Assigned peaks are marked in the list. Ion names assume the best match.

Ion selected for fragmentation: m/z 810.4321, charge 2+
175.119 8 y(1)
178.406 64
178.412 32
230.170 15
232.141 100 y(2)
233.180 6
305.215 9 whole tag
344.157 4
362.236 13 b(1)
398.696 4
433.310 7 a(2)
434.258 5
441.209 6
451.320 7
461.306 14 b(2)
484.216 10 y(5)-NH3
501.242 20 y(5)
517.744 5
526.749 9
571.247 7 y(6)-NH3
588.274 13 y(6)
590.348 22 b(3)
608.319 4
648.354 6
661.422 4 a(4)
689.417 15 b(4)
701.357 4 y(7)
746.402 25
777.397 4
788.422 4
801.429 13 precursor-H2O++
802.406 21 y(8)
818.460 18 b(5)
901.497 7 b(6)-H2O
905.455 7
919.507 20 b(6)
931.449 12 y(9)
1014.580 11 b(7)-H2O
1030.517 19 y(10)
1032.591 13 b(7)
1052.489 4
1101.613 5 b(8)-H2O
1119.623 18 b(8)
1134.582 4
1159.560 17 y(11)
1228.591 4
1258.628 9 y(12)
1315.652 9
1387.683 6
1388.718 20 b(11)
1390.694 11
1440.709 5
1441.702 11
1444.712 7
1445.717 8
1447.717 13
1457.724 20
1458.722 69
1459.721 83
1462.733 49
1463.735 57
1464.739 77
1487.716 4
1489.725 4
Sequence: [+304.2071]-GVQ[+0.9840]VETISPGDGR (0.99)
Formula: C62[13C]7H115N17[15N]2O25
Precursor error: +0.6 ppm
Explained intensity: 41%
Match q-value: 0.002
Source protein: Peptidyl-prolyl cis-trans isomerase FKBP1A (FKBP1A, P62942)
Location: 2-14
Precursor neutral mass: 1618.850 Da

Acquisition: Origin (species): Homo sapiens. The sample: strain: HCT116; material: cell lysate; extract: soluble fraction after 48-58 °C heat gradient; multiplexed treatments: water control, O-acetyl-ADP-ribose, ADP-ribose, nicotinamide, NAD, AMP (1 mM each). The digesting enzyme was trypsin. For these measurements the instrument was Orbitrap Fusion Lumos and fragmentation was done by HCD.